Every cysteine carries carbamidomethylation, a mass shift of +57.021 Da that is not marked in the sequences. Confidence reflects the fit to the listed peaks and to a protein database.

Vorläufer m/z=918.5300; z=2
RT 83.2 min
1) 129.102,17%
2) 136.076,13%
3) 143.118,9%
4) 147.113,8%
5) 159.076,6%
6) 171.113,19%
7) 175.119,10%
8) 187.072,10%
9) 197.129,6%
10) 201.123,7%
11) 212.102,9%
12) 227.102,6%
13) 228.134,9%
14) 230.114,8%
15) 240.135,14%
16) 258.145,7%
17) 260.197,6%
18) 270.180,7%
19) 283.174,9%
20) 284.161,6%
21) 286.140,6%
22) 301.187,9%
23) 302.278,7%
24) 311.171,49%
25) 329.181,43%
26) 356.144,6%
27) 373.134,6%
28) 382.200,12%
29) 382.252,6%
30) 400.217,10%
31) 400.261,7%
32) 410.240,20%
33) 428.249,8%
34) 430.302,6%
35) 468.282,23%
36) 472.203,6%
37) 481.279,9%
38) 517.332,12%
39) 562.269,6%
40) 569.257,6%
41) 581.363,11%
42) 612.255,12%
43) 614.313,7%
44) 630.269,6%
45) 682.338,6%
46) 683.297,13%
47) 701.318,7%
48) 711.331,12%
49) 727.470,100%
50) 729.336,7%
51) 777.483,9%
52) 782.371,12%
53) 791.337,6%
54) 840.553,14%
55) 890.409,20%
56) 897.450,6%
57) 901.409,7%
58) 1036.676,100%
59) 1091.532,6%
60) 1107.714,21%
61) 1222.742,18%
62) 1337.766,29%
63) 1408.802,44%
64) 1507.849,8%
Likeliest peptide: VAGTVADDAPVIPISAVLK, probability 99%
Mods: none
Molecular formula: C83H142N20O26
Calculated monoisotopic mass: 1835.0404 Da
Matched intensity: 76%
Precursor neutral mass: 1835.045 Da
Cleavage: one end was not made by the enzyme
Order not shown by the fragments: V1-A2, P10-V11, P13-I14, A16-V17
Labelled peaks:
* 1036.68 = y10
* 727.47 = y7
* 311.17 = b4-18
* 1408.80 = y14
* 329.18 = b4
* 1337.77 = y13
* 468.28 = int. PISAV
* 1107.71 = y11
* 410.24 = b5-18
* 171.11 = b2
* 1222.74 = y12
* 129.10 = y1-18
* 240.14 = int. GTV-18
* 840.55 = y8
* 711.33 = b8-18
* 517.33 = y5
* 782.37 = b9-18
* 581.36 = int. PISAVL
* 187.07 = int. AD
* 301.19 = a4
* 143.12 = a2
* 481.28 = b6-18
* 228.13 = b3
* 212.10 = int. AGT-18
* 147.11 = y1
* 230.11 = int. AGT
* 428.25 = b5
* 258.15 = int. GTV
* 614.31 = b7
* 729.34 = b8
* 201.12 = int. TV
* 286.14 = int. VAD
* 260.20 = y2
* 159.08 = int. GT
* 197.13 = int. PV
* 373.13 = int. ADDA
* 430.30 = y4

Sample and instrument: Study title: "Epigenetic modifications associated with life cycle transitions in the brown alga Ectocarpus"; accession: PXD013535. The sample analysed here came from Ectocarpus siliculosus. The sample: strain: Ec32; material: histones from isolated nuclei; extract: acid-extracted histones, SDS-PAGE gel band, protease digest. Digest: trypsin. Instrument = Q Exactive HF-X; fragmentation = HCD.